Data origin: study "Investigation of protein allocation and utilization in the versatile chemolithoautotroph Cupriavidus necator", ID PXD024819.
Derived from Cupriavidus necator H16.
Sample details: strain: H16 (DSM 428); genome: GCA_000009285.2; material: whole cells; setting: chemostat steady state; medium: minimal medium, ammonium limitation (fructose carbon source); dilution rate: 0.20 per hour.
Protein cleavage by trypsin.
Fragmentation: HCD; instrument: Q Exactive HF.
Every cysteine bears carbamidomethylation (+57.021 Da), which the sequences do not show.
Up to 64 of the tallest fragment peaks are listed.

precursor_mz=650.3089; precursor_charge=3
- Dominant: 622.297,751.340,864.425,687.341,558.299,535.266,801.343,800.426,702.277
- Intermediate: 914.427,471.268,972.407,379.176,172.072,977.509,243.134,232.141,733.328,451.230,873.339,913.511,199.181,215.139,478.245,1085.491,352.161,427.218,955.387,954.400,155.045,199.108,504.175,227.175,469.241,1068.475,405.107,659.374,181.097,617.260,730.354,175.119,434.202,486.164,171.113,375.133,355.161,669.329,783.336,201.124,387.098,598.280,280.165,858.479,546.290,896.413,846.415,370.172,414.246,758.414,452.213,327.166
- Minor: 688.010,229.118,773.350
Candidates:
1. GNPTVECDVLLESGVM[Oxidation]GR: 99%
Precursor mass error: +1.0 ppm
Backbone bonds with an ion: 14 of 17
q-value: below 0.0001
Species: Cupriavidus necator
Precursor neutral mass: 1947.905 Da
Peak identities:
y1	175.119
y2	232.141
y3	379.176
y4	478.245
y5	535.266
y6	622.297
y7	751.340
y8	864.425
y9	977.509
b2	172.072
b4	370.172
b5	469.241
b6	598.280
b8	873.339
b9	972.407
b10	1085.491
y4-CH4SO	414.246
y5-CH4SO	471.268
y6-CH4SO	558.299
y7-CH4SO	687.341
y7-H2O	733.328
y8-CH4SO	800.426
y8-H2O	846.415
y9-CH4SO	913.511
b2-NH3	155.045
b4-H2O	352.161
b5-H2O	451.230
b5-NH3	452.213
b9-H2O	954.400
b9-NH3	955.387
b10-NH3	1068.475
internal PT-CO	171.113
internal PT-H2O	181.097
internal PT	199.108
internal LL-CO	199.181
internal TV	201.124
internal LE-CO	215.139
internal LL	227.175
internal VE	229.118
internal LE	243.134
internal CDV	375.133
internal ECD-H2O	387.098
internal ECD	405.107
internal PTVE	427.218
internal VECD	504.175
internal PTVECD	702.277